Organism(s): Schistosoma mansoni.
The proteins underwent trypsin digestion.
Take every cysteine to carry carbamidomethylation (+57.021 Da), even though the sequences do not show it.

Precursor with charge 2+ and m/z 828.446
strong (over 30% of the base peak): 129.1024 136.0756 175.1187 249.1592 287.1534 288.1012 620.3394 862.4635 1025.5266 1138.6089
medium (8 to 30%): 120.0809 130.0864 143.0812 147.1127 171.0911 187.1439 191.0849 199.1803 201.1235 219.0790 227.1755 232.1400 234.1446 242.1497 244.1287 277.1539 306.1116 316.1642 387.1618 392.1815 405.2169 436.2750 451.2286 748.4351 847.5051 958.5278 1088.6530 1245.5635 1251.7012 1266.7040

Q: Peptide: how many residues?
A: Peptide length = 15 residues.

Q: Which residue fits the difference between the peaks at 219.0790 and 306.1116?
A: The spacing comes out at 87.0326. That corresponds to serine (S), residue mass 87.0320.

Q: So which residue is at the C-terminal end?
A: The residue is lysine (K).

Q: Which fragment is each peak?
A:
y1 +K 147.11
y2 +S 234.14
y6 620.34
y7 +K 748.44
y8 +V 847.51
y10 +LQ 1088.65
y11 +Y 1251.70
b2 +SM 219.08
b3 +S 306.11
y1-H2O 129.10
y1-NH3 130.09
y9-NH3 958.53
b3-H2O 288.10
a2 191.08
int. LQ 242.15
int. YL-CO 249.16
int. YL 277.15
int. PAF 316.16
imm F 120.08
imm Y 136.08

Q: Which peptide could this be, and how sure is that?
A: SMSVYLQVKPAFASK
Chance of being right: 99%
Next best: none found

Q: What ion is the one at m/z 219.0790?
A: Peak at m/z 219.0790, assigned b2: the first 2 residues (SM), charge 1+.